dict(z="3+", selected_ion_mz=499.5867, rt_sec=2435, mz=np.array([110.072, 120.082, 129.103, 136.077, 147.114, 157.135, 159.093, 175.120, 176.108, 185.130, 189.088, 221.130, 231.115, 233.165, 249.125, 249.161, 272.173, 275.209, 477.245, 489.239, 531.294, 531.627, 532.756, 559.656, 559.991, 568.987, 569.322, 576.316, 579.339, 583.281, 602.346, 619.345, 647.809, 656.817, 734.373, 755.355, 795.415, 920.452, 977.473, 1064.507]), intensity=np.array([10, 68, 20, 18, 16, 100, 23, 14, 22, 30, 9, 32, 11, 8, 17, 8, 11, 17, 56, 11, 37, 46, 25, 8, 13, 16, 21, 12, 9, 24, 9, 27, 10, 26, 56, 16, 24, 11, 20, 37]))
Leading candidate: ALFTSGWN[+0.9840]NTEKK [98%]
Chemical formula: C67H101N17O22 | Monoisotopic mass: 1495.7307 Da | Error: +5.0 ppm | From protein: Kelch-like protein 10 (KLHL10, Q6JEL2) | Taxon: Homo sapiens | Measured neutral mass: 1495.738 Da
Explained peaks: 120.082 is F immonium, 129.103 is y1-H2O, 147.114 is y1, 157.135 is a2, 159.093 is W immonium, 185.130 is b2, 189.088 is internal TS, 221.130 is internal FT-CO, 231.115 is internal FT-H2O, 249.125 is internal FT, 275.209 is y2, 489.239 is y8(2+), 532.756 is y9(2+), 583.281 is y10(2+), 619.345 is y5, 647.809 is y11-H2O(2+), 656.817 is y11(2+), 734.373 is y6, 920.452 is y7, 977.473 is y8, 1064.507 is y9

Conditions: Species of origin: Homo sapiens. Digested with trypsin. Ion dissociation was performed by HCD.